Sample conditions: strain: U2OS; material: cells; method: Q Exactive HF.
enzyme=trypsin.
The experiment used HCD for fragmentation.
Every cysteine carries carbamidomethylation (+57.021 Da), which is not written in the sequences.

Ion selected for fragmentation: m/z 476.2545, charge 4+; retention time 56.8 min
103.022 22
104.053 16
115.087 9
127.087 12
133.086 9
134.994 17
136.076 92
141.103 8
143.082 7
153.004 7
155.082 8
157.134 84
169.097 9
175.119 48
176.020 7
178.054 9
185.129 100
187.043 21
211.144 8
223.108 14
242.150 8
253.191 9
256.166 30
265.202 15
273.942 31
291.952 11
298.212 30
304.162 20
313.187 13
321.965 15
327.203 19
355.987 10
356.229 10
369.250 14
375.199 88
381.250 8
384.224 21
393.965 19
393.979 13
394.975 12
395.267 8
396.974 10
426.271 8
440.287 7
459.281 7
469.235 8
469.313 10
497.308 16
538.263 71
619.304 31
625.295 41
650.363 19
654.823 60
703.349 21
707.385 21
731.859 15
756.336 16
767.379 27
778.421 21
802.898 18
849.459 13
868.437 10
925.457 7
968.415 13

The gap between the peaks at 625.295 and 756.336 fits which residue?
The residue mass of methionine (M) is 131.040, which matches the gap of 131.041.

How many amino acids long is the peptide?
18 amino acid residues.

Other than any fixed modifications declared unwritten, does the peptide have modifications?
No reportable modification.

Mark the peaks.
| m/z | ion |
|---|---|
| 104.053 | M immonium |
| 115.087 | int. AA-CO |
| 127.087 | int. GP-CO |
| 136.076 | Y immonium |
| 141.103 | int. PA-CO |
| 143.082 | int. AA |
| 155.082 | int. GP |
| 157.134 | a2 |
| 169.097 | int. PA |
| 175.119 | y1 |
| 185.129 | b2 |
| 256.166 | int. ALA |
| 298.212 | b3 |
| 304.162 | y2 |
| 313.187 | int. LAAG |
| 327.203 | int. ALAA |
| 369.250 | b4 |
| 375.199 | y3 |
| 440.287 | b5 |
| 459.281 | b10-NH3²⁺ |
| 469.235 | y12³⁺ |
| 469.313 | a6 |
| 497.308 | b6 |
| 538.263 | y4 |
| 619.304 | y10²⁺ |
| 625.295 | y5 |
| 650.363 | int. PALRPD |
| 654.823 | y11²⁺ |
| 703.349 | y12²⁺ |
| 731.859 | y13²⁺ |
| 756.336 | y6 |
| 767.379 | y14²⁺ |
| 802.898 | y15²⁺ |
| 968.415 | y8 |

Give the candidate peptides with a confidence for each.
- LALAAGPALRPDMSYAER, probability 99%